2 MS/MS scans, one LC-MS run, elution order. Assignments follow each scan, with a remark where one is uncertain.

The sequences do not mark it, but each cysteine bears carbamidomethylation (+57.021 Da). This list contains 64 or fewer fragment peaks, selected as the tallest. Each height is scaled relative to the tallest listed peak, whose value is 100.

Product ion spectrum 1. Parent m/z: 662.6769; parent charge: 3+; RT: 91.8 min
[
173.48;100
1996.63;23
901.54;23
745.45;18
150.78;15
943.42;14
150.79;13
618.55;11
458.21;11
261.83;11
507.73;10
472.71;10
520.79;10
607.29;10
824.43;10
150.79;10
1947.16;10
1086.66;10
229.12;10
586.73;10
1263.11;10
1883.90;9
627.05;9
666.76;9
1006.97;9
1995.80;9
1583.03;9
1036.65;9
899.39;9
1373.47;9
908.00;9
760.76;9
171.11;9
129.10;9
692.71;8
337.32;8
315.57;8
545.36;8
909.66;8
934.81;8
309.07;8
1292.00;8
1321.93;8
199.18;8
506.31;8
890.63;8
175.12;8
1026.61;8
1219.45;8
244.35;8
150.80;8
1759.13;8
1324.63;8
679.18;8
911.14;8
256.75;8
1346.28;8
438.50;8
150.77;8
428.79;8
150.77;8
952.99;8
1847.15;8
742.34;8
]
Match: SM(ox)IGHCLGAAAGVEAIATLK (highly likely)
Peak labels: {"129.10": "y1-H2O", "507.73": "b10^2", "545.36": "y5", "745.45": "y7", "901.54": "y9", "943.42": "b9"}

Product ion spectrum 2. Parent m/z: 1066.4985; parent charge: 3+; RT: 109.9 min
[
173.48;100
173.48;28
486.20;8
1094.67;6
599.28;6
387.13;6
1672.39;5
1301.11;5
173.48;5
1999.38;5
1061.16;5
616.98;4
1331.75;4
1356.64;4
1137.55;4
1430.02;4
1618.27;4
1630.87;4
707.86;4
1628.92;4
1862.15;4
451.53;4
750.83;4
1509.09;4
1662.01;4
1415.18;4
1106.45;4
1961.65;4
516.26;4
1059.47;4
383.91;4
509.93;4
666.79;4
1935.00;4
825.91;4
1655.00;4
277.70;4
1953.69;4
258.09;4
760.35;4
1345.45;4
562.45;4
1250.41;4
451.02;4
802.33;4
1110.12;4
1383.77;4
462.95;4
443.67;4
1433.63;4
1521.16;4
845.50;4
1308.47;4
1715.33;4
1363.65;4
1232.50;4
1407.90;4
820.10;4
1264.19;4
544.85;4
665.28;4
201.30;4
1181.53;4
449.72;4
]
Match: CPEVLFNPNM(ox)IGM(ox)EAVGIHDTTFNSIMK (about even); else CPEVLFNPNMIGM(ox)EAVGIHDTTFNSIM(ox)K (less likely); else CPEVLFNPNM(ox)IGMEAVGIHDTTFNSIM(ox)K (less likely)
Peak labels (top candidate): {"258.09": "b2", "387.13": "b3", "486.20": "b4", "599.28": "b5", "1356.64": "y24^2", "1363.65": "y12"}

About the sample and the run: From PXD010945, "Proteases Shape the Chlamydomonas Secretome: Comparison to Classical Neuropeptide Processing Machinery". Sample origin: Chlamydomonas reinhardtii. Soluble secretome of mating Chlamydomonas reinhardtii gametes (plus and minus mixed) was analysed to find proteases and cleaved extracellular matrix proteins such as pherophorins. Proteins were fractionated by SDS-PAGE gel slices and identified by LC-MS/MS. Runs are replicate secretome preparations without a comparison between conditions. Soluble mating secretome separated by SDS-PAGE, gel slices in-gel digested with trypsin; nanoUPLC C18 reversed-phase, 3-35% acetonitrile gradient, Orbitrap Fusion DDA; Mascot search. Recorded for this sample: material: soluble secretome of mating gametes; extract: SDS-PAGE gel slice, tryptic digest. Digestion enzyme: trypsin. Acquisition details: instrument Orbitrap Fusion, fragmentation HCD.